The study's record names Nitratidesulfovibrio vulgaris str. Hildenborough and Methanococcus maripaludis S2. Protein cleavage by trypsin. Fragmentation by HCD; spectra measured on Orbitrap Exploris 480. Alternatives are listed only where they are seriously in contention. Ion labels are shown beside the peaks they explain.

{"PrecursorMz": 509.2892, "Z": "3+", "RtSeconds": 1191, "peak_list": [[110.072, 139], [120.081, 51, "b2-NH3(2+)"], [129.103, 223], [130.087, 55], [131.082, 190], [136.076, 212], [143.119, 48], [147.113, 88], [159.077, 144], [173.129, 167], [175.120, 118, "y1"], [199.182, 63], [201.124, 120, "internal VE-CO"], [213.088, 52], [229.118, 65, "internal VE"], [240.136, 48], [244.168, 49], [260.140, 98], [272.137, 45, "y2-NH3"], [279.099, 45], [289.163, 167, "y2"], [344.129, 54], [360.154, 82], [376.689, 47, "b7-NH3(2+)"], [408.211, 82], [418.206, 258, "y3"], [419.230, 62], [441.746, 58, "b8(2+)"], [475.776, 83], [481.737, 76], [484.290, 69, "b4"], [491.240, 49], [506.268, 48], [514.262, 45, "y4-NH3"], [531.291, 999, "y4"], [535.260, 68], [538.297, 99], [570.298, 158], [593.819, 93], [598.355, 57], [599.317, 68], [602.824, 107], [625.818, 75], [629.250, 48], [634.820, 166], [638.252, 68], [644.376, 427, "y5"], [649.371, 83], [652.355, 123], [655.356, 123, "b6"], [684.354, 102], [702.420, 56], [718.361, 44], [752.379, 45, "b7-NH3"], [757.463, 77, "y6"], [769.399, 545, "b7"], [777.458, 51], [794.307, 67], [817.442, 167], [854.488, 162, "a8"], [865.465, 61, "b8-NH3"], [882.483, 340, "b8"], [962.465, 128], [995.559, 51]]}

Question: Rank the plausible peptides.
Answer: VRVENGNLIIENR 0.99

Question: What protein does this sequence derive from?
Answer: 4Fe-4S ferredoxin-type domain-containing protein (ehaQ, Q6LX88, Methanococcus maripaludis), residues 89 to 101.

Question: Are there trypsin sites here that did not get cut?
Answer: 1, namely after R2.